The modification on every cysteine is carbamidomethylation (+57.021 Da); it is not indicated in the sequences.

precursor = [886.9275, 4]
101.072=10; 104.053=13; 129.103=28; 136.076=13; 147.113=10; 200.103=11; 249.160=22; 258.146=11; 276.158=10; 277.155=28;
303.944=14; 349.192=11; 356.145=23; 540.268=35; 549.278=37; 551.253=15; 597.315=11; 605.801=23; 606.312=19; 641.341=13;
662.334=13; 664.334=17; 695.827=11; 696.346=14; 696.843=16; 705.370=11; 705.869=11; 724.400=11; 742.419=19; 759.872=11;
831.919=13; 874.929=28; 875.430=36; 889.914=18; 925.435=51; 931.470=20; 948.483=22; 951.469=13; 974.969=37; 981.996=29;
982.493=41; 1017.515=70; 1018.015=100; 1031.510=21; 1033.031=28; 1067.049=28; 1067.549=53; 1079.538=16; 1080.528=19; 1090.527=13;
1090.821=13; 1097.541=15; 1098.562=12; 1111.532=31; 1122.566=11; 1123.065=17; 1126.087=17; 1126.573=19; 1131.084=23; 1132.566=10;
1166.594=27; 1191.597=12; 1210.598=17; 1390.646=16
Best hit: DVMQNHLLQMLCLVAMEKPATTGSDDVRDEK (90%)
PTMs: only the fixed ones
Error: -0.6 ppm
Explained intensity: 32%
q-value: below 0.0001
From protein: Glucose-6-phosphate 1-dehydrogenase X (G6pdx, Q00612)
Protein positions: 258-288
Organism: Mus musculus
Residues the ladder does not order: D1-L8, M10-L11, M16-E17, A20-D29
Matched peaks:
101.072 → immonium Q
104.053 → immonium M
129.103 → y1-H2O
147.113 → y1
258.146 → y2-H2O
276.158 → y2
540.268 → b9++
662.334 → b11++
695.827 → y13++
759.872 → y14++
874.929 → b15-H2O++
875.430 → b15-NH3++
889.914 → y16++
925.435 → y17++
951.469 → b8
974.969 → y18++
1031.510 → y19++
1079.538 → b9
1090.527 → b29+++
1111.532 → y20++
1126.573 → b19++
1390.646 → y13
Apparently also in the isolation window: QSKPVTTPEEIAQVATISANGDKDIGNIISDAMK/4 at m/z 886.21, with y3 349.192, y5 551.253, y6 664.334, y9 948.483

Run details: The sample analysed here came from Mus musculus. The proteins had been digested by trypsin. Acquisition details: instrument Q Exactive HF-X, fragmentation HCD.